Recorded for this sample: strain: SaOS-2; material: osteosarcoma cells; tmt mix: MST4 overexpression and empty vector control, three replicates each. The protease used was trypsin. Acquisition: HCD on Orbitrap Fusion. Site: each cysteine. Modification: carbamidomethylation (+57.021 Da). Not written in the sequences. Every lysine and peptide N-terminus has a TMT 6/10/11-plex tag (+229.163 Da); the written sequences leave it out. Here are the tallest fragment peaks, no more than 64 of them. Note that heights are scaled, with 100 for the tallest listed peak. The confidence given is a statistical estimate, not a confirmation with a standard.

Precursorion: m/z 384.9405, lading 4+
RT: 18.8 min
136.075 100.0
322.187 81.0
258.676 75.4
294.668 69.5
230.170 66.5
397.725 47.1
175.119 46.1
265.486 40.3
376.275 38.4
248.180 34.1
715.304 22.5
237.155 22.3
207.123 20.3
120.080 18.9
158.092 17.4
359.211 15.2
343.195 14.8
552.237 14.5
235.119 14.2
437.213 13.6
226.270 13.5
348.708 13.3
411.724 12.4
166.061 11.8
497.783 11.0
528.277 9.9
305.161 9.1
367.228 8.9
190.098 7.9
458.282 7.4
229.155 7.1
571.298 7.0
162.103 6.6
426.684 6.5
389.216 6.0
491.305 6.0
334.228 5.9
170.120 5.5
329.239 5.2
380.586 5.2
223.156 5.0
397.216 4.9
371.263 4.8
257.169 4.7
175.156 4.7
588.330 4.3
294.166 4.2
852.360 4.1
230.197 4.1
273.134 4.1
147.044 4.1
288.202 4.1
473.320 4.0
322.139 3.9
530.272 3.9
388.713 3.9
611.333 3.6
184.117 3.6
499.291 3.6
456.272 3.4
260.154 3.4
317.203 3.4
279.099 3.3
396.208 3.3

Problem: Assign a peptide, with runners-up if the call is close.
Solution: SRDPHYDDFR (very high, 99%)

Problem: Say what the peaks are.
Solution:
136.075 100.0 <immonium Y>
322.187 81.0 <y2>
258.676 75.4 <none>
294.668 69.5 <b3^2+>
230.170 66.5 <whole tag>
397.725 47.1 <none>
175.119 46.1 <y1>
265.486 40.3 <none>
376.275 38.4 <none>
248.180 34.1 <none>
715.304 22.5 <y5>
237.155 22.3 <b2^2+>
207.123 20.3 <internal PH-28>
120.080 18.9 <immonium F>
158.092 17.4 <y1-17>
359.211 15.2 <none>
343.195 14.8 <b4^2+>
552.237 14.5 <y4>
235.119 14.2 <internal PH>
437.213 13.6 <y3>
226.270 13.5 <none>
348.708 13.3 <none>
411.724 12.4 <b5^2+>
166.061 11.8 <none>
497.783 11.0 <none>
528.277 9.9 <none>
305.161 9.1 <y2-17>
367.228 8.9 <none>
190.098 7.9 <none>
458.282 7.4 <none>
229.155 7.1 <none>
571.298 7.0 <b3-17>
162.103 6.6 <none>
426.684 6.5 <y6^2+>
389.216 6.0 <none>
491.305 6.0 <none>
334.228 5.9 <none>
170.120 5.5 <none>
329.239 5.2 <none>
380.586 5.2 <none>
223.156 5.0 <none>
397.216 4.9 <none>
371.263 4.8 <none>
257.169 4.7 <none>
175.156 4.7 <none>
588.330 4.3 <b3>
294.166 4.2 <none>
852.360 4.1 <y6>
230.197 4.1 <none>
273.134 4.1 <none>
147.044 4.1 <none>
288.202 4.1 <none>
473.320 4.0 <none>
322.139 3.9 <none>
530.272 3.9 <none>
388.713 3.9 <none>
611.333 3.6 <none>
184.117 3.6 <none>
499.291 3.6 <none>
456.272 3.4 <b2-17>
260.154 3.4 <none>
317.203 3.4 <b1>
279.099 3.3 <internal YD>
396.208 3.3 <none>